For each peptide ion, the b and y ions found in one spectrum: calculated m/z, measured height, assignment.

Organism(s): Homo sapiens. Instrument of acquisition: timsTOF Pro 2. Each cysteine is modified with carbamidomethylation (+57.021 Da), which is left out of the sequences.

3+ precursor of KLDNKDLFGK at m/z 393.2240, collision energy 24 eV
242.186 <100> "b2", 351.203 <18> "y3", 354.208 <22> "y6++", 357.213 <32> "b3", 411.229 <31> "y7++"
414.235 <18> "b7++", 464.287 <11> "y4", 468.743 <18> "y8++", 471.256 <12> "b4", 516.280 <27> "b9++"
525.285 <39> "y9++", 579.314 <42> "y5", 599.351 <26> "b5", 707.409 <36> "y6", 714.378 <27> "b6"
821.452 <7> "y7", 827.462 <18> "b7", 936.479 <18> "y8"

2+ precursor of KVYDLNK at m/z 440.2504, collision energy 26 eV
261.156 <12> "y2", 374.240 <11> "y3", 391.234 <9> "b3", 489.267 <12> "y4", 506.261 <6> "b4"
619.345 <6> "b5", 652.330 <100> "y5", 733.388 <10> "b6", 751.398 <49> "y6"

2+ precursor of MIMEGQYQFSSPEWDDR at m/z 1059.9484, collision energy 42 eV
290.146 <100> "y2", 505.215 <86> "b4", 591.252 <27> "y4", 690.295 <58> "b6", 817.348 <36> "y6"
853.358 <70> "b7", 904.380 <84> "y7", 981.417 <61> "b8", 991.412 <32> "y8", 1128.485 <67> "b9"
1138.480 <74> "y9", 1215.517 <55> "b10", 1266.539 <58> "y10", 1429.602 <39> "y11"

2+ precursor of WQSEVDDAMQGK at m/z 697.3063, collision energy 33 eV
315.145 <100> "b2", 463.233 <51> "y4", 649.297 <78> "y6", 764.324 <61> "y7", 863.393 <45> "y8"
992.435 <55> "y9", 1079.467 <41> "y10", 1190.478 <54> "b10"

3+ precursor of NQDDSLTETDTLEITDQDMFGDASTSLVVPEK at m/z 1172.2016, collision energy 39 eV
276.155 <100> "y2", 373.208 <96> "y3", 472.277 <45> "y4", 571.345 <33> "y5", 673.279 <43> "b6"
675.351 <93> "y13++", 740.871 <59> "y14++", 774.326 <45> "b7", 872.509 <70> "y8", 903.369 <28> "b8"
970.451 <30> "y18++", 1030.578 <14> "y10", 1145.605 <53> "y11", 1220.491 <36> "b11", 1462.618 <61> "b13"

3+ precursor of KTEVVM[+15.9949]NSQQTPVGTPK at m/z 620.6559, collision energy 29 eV
244.166 <30> "y2", 299.682 <50> "y6++", 352.686 <25> "b6++", 359.193 <33> "b3", 402.235 <38> "y4"
453.223 <42> "b8++", 458.261 <11> "b4", 478.264 <24> "y9++", 501.303 <25> "y5", 517.253 <30> "b9++"
557.329 <67> "b5", 581.282 <53> "b10++", 598.356 <100> "y6", 631.806 <31> "b11++", 652.319 <40> "y12++"
699.404 <22> "y7", 704.365 <25> "b6", 751.388 <36> "y14++", 818.408 <51> "b7", 827.462 <36> "y8"
905.440 <57> "b8", 955.521 <27> "y9", 1033.498 <19> "b9", 1156.596 <22> "y11"

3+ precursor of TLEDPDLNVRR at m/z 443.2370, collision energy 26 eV
215.139 <5> "b2", 215.648 <13> "y3++", 329.211 <13> "y5++", 386.725 <14> "y6++", 430.288 <4> "y3"
435.251 <100> "y7++", 459.209 <8> "b4", 492.765 <20> "y8++", 544.331 <2> "y4", 557.286 <90> "y9++"
613.828 <46> "y10++", 657.415 <13> "y5", 772.442 <17> "y6", 869.495 <11> "y7"

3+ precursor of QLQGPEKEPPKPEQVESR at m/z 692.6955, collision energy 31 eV
262.151 <50> "y2", 370.208 <34> "b3", 422.712 <53> "y7++", 490.262 <28> "y4", 583.812 <96> "y10++"
616.835 <63> "b11++", 618.321 <53> "y5", 653.325 <69> "b6", 712.381 <37> "y12++", 729.883 <48> "b13++"
747.363 <19> "y6", 781.420 <34> "b7", 825.428 <65> "y14++", 844.416 <100> "y7", 853.939 <16> "y15++"
907.968 <49> "b16++", 910.463 <71> "b8", 917.968 <58> "y16++", 972.511 <15> "y8", 1007.516 <42> "b9"
1069.564 <9> "y9", 1166.616 <36> "y10"

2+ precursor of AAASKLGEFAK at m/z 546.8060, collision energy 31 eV
214.119 <15> "b3", 218.150 <30> "y2", 301.151 <18> "b4", 365.218 <50> "y3", 429.246 <25> "b5"
494.261 <12> "y4", 542.330 <44> "b6", 551.282 <82> "y5", 599.351 <10> "b7", 664.366 <68> "y6"
728.394 <49> "b8", 792.461 <57> "y7", 875.462 <24> "b9", 879.493 <100> "y8", 946.499 <11> "b10"
950.531 <29> "y9", 1021.568 <27> "y10"

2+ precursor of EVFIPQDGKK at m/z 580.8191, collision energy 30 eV
229.118 <17> "b2", 332.229 <12> "y3", 376.187 <12> "b3", 447.256 <8> "y4", 489.271 <10> "b4"
575.315 <2> "y5", 672.367 <100> "y6", 785.452 <30> "y7", 886.430 <6> "b8", 932.520 <30> "y8"
1031.588 <9> "y9"

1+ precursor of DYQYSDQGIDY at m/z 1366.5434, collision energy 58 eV
279.098 <58> "b2", 407.156 <36> "b3", 570.219 <49> "b4", 595.272 <93> "y5", 657.251 <33> "b5"
710.299 <59> "y6", 772.278 <67> "b6", 797.331 <63> "y7", 900.337 <93> "b7", 957.358 <100> "b8"
960.395 <44> "y8", 1070.443 <77> "b9", 1088.453 <49> "y9", 1185.469 <35> "b10", 1251.516 <22> "y10"

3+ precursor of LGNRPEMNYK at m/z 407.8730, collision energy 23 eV
310.176 <17> "y2", 424.219 <17> "y3", 441.257 <17> "b4", 526.253 <27> "y8++", 554.764 <100> "y9++"
555.260 <19> "y4", 781.355 <15> "y6", 798.393 <13> "b7"

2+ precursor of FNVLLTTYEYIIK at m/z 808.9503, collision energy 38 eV
262.119 <100> "b2", 361.187 <27> "b3", 373.281 <29> "y3", 474.271 <54> "b4", 587.355 <6> "b5"
665.387 <27> "y5", 688.403 <44> "b6", 828.450 <43> "y6", 929.498 <33> "y7", 1030.546 <25> "y8"
1143.630 <36> "y9", 1256.714 <51> "y10", 1355.782 <24> "y11", 1357.704 <7> "b11", 1470.788 <8> "b12"